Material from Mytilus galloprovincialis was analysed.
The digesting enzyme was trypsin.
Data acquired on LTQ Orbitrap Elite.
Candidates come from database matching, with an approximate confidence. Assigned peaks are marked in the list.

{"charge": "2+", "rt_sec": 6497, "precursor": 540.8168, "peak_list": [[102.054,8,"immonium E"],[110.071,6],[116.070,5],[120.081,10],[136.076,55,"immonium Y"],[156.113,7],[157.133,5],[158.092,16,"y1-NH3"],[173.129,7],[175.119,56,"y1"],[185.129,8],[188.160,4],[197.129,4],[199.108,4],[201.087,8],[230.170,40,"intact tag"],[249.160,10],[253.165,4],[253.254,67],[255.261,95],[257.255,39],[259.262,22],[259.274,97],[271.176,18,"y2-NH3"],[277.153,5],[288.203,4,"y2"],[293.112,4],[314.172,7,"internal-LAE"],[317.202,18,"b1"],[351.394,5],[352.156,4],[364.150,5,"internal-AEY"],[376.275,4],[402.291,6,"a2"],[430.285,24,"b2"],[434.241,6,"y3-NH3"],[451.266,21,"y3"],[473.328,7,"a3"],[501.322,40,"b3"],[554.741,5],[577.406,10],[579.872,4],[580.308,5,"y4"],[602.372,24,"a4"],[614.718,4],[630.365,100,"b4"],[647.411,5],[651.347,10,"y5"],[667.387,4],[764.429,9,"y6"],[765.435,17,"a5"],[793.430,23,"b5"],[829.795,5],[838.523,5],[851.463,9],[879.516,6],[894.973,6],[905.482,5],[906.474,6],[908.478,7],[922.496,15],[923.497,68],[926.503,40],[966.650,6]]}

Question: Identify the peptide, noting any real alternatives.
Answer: (tmt)-SLAEYLR
Chance of being right: 0.99
Close rivals: none in contention

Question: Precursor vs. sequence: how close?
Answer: Since the calculated m/z is 540.8162, the error works out to +1.2 ppm.

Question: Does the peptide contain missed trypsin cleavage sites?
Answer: None present.

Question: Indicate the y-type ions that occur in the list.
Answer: y1, y2, y3, y4, y5 and y6.

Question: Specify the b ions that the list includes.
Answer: b1, b2, b3, b4 and b5.